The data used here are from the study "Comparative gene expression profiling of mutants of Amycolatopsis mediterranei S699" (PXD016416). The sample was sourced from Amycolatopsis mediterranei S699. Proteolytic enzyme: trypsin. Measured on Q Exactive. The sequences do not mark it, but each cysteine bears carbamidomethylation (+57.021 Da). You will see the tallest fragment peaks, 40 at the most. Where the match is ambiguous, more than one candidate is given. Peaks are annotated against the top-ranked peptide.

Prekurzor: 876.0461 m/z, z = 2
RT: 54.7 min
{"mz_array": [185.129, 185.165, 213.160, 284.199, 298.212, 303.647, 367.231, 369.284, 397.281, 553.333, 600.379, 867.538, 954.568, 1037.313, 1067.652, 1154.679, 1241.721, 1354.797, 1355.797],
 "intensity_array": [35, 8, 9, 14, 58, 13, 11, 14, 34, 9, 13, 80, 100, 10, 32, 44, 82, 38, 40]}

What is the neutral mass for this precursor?
Evaluating 2 × (m/z − 1.00728) gives 1750.078 Da.

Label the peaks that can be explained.
  600.379 y6
  867.538 y9 +PAV
  954.568 y10 +S
  1067.652 y11 +I
  1154.679 y12 +S
  1241.721 y13 +S
  1354.797 y14 +L
  185.129 b2 +LA
  298.212 b3 +L
  397.281 b4 +V
  369.284 a4
  185.165 int LV-28
  213.160 int LV
  1355.797 y14 iso1

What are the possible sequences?
#1 LALVLSSISPAVGGVLVR (99%)

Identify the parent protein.
Mg-protoporphyrin IX chelatase (RAM_36195, A0A9R0P3V6), residues 17 to 34.

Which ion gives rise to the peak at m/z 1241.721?
m/z 1241.721 is assigned as y13, that is, the last 13 residues (SSISPAVGGVLVR), charge 1+.

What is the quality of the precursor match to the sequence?
Calculated m/z: 876.0431; error: +3.4 ppm.

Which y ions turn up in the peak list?
y6, y9, y10, y11, y12, y13 and y14.